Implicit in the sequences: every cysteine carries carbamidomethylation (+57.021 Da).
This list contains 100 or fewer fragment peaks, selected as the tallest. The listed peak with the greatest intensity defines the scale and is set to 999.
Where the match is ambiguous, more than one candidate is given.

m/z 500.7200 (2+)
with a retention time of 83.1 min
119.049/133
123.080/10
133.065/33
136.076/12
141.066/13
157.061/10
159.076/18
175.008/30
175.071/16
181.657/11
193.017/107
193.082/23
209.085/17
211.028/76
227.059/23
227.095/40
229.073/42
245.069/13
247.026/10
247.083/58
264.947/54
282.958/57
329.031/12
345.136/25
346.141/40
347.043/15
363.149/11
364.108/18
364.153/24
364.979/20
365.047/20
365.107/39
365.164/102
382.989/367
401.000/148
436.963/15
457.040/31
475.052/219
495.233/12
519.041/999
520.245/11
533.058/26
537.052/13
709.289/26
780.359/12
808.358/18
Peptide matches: {"GEQAHEGVSS": "60%"}
Peak identities: 346.14 (b7-H2O++) | 709.29 (b7) | 193.08 (y2) | 808.36 (b8) | 159.08 (a2) | 175.07 (y2-H2O) | 780.36 (a8)

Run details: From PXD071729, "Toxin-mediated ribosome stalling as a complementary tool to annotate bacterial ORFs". The sample material stems from Mycobacterium tuberculosis H37Rv. enzyme=trypsin. Note that the instrument was Orbitrap Eclipse.